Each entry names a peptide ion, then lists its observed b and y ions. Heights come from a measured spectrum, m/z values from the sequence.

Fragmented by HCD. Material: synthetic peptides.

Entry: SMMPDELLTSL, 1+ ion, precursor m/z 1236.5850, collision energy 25
691.243 33 b6
804.327 100 b7
887.472 97 y8
917.411 87 b8
1018.458 93 b9
1105.490 28 b10

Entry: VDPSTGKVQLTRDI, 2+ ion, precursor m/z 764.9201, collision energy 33
215.103 3 b2
403.230 2 y3
486.795 2 y8^2+
504.278 5 y4
515.306 2 y9^2+
565.830 7 y10^2+
609.346 8 y11^2+
617.362 6 y5
657.872 100 y12^2+
699.373 1 b13^2+
715.386 8 y13^2+
745.420 12 y6
784.420 1 b8
844.489 16 y7
972.584 4 y8
1029.605 11 y9
1130.653 7 y10
1217.685 6 y11
1314.738 5 y12

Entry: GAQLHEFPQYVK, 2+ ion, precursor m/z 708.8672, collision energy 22
147.113 35 y1
246.181 19 y2
257.124 71 b3
370.208 14 b4
507.267 48 b5
524.267 53 y8^2+
580.809 16 y9^2+
586.280 58 b10^2+
634.356 75 y5
635.814 18 b11^2+
636.310 68 b6
644.838 40 y10^2+
781.424 60 y6
783.378 63 b7
910.467 63 y7
1008.490 20 b9
1047.526 100 y8
1160.610 20 y9
1171.553 13 b10
1270.621 59 b11

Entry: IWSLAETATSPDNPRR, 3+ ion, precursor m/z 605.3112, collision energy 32
175.119 24 y1
271.662 12 y4^2+
300.171 46 b2
377.701 4 y6^2+
387.203 15 b3
421.217 4 y7^2+
428.273 6 y3
471.741 6 y8^2+
507.260 8 y9^2+
542.316 42 y4
557.784 22 y10^2+
622.305 24 y11^2+
657.343 4 y5
657.823 44 y12^2+
714.365 18 y13^2+
754.395 10 y6
757.882 100 y14^2+
820.407 34 b15^2+
841.427 3 y7
850.921 5 y15^2+
942.475 3 y8
1013.512 2 y9
1157.584 5 b11

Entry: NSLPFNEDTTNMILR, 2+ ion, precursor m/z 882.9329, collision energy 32
175.119 17 y1
202.082 42 b2
288.203 12 y2
315.166 45 b3
401.287 9 y3
412.219 2 b4
532.328 6 y4
646.370 9 y5
677.327 2 y11^2+
725.853 49 y12^2+
747.418 12 y6
782.395 7 y13^2+
848.466 30 y7
963.493 31 y8
1092.535 21 y9
1206.578 41 y10
1353.647 17 y11
1450.699 100 y12

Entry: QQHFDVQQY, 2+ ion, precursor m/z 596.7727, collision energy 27
182.081 46 y1
257.124 16 b2
310.140 46 y2
328.643 8 b5^2+
378.177 17 b6^2+
394.183 15 b3
438.198 5 y3
442.206 49 b7^2+
506.236 18 b8^2+
541.252 11 b4
656.279 34 b5
755.347 100 b6
883.406 100 b7
1011.464 14 b8